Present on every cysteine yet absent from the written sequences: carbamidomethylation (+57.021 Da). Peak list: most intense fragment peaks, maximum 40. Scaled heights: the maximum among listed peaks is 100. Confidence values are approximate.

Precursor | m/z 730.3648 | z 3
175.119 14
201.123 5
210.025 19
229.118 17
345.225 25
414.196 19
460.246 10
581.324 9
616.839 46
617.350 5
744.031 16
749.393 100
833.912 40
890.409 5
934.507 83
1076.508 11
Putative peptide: GGTAVHPALATHWEVSDDGLR
Posterior probability: 0.85
Modifications: none; Calculated mass: 2188.0661 Da; Precursor mass error: +2.9 ppm; Intensity explained: 25%; Bond coverage: 6 of 20
Peak identities: 175.119 = y1+; 345.225 = y3+; 460.246 = y4+; 833.912 = y15++; 890.409 = y8+; 1076.508 = y9+

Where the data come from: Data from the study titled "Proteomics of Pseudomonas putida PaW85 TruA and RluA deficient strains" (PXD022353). The analysed material came from Pseudomonas putida KT2440. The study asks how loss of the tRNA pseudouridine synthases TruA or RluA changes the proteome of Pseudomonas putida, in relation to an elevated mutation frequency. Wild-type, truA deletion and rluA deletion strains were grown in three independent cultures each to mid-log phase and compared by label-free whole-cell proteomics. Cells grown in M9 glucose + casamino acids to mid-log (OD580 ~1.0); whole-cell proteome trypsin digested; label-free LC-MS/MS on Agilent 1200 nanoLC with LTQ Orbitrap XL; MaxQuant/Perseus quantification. Recorded for this sample: strain: PaW85 (KT2440 isogenic); material: whole cells; genotype: truA deletion; medium: M9 glucose + casamino acids; time: mid-log phase. enzyme=trypsin. The mass spectrometer was LTQ Orbitrap XL.